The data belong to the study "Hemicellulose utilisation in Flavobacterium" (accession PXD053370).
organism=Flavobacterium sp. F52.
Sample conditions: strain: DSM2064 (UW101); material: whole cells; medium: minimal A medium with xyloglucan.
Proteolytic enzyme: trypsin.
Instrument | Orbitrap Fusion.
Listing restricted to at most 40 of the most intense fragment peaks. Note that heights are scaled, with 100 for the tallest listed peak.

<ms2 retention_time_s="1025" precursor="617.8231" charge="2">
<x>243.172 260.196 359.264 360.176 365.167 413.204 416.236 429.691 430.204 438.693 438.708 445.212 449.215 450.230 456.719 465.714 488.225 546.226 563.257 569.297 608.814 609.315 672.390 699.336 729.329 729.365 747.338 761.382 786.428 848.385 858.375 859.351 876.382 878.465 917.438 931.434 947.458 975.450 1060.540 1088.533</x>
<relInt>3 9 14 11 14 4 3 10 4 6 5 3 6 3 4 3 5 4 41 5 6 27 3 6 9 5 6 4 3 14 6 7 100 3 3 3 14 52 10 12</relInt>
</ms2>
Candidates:
- RYENPSEVLK | high, 99%
Modifications: none; Elemental formula: C54H87N15O18; Precursor mass error: -3.0 ppm; Share of listed intensity explained: 85%; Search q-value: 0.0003; Order not fixed by the main ion series: R1-E3, P5-S6
Peak assignments:
m/z 243.172: y2-NH3
m/z 260.196: y2
m/z 359.264: y3
m/z 365.167: b6-H2O^2
m/z 413.204: internal PSEV
m/z 429.691: b7-H2O^2
m/z 438.693: b7^2
m/z 449.215: b3
m/z 488.225: b8^2
m/z 546.226: b4-NH3
m/z 563.257: b4
m/z 608.814: prec-H2O^2
m/z 609.315: prec-NH3^2
m/z 672.390: y6
m/z 729.329: b6-H2O
m/z 747.338: b6
m/z 786.428: y7
m/z 848.385: a7
m/z 858.375: b7-H2O
m/z 859.351: b7-NH3
m/z 876.382: b7
m/z 947.458: a8
m/z 975.450: b8
m/z 1060.540: y9-H2O
m/z 1088.533: b9